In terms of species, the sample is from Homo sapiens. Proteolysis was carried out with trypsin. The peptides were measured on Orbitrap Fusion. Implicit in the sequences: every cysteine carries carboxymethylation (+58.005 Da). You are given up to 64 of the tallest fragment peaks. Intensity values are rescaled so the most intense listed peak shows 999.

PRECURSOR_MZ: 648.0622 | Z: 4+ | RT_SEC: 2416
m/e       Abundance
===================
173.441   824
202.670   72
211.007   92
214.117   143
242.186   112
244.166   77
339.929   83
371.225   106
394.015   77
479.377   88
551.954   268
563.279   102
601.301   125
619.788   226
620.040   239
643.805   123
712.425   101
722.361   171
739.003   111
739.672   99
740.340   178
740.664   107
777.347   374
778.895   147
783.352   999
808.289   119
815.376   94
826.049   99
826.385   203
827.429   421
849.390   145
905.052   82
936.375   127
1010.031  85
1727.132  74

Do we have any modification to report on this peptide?
No.

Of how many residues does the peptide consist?
The peptide is 21 residues long.

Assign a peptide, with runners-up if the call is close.
* LKECCDKPLLEKSHCIAEVEK | 99%

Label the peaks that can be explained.
- 783.352: y19+++
- 827.429: y14++
- 551.954: y14+++
- 620.040: y20++++ M+1
- 619.788: y20++++
- 826.385: y20+++ M+1
- 740.340: y18+++
- 722.361: y12++
- 778.895: y13++
- 849.390: y7
- 936.375: b7
- 601.301: y10++
- 643.805: precursor-NH3++++
- 808.289: b6
- 242.186: b2
- 739.003: b18+++
- 371.225: b3
- 826.049: y20+++